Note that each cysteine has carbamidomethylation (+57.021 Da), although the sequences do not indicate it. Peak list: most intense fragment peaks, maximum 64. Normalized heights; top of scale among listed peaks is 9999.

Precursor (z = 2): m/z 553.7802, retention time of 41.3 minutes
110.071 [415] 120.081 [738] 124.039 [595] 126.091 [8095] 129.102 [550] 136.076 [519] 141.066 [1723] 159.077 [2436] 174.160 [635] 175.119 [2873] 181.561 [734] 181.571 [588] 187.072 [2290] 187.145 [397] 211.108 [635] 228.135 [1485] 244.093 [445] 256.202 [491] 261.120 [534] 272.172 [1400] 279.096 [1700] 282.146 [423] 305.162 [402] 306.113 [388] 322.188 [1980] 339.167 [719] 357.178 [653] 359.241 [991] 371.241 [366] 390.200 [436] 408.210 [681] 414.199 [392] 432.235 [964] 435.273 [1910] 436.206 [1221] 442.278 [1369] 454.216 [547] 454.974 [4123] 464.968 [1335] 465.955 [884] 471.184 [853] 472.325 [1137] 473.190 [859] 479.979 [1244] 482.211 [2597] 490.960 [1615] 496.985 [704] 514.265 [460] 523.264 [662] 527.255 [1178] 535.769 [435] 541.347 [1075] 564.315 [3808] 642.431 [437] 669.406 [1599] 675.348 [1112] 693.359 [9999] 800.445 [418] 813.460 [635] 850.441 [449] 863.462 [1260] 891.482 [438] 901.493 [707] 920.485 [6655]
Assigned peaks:
175.12: y1 +R
322.19: y2 +F
435.27: y3 +L
564.32: y4 +E
693.36: y5 +E
863.46: y6 +K[Acetyl]
432.24: y6++
920.49: y7 +G
187.07: b2 +GE
244.09: b3 +G
414.20: b4 +K[Acetyl]
305.16: y2-NH3
675.35: y5-H2O
159.08: a2
228.14: int(GK[Acetyl])
339.17: int(EGK[Acetyl]-H2O)
357.18: int(EGK[Acetyl])
390.20: int(ELF)
120.08: imm. F
126.09: imm. K(ac)-NH3
Sequence: GEGK[Acetyl]EELFR
Conf.: very strong, 99%
Modifications: acetylation on K4; Precursor mass error: +4.9 ppm; Explained intensity: 54%; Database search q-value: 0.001; Protein: Alcohol dehydrogenase 1 (ADH1, P00330); Residues: 204-212; Taxon: Saccharomyces cerevisiae; Residues whose order the peaks leave open: G1-E2

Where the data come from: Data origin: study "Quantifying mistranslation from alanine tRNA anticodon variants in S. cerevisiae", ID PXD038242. The origin of the sample is Saccharomyces cerevisiae. Digestion was done with trypsin. The fragmentation method was HCD, and the measurements were made on Orbitrap Eclipse.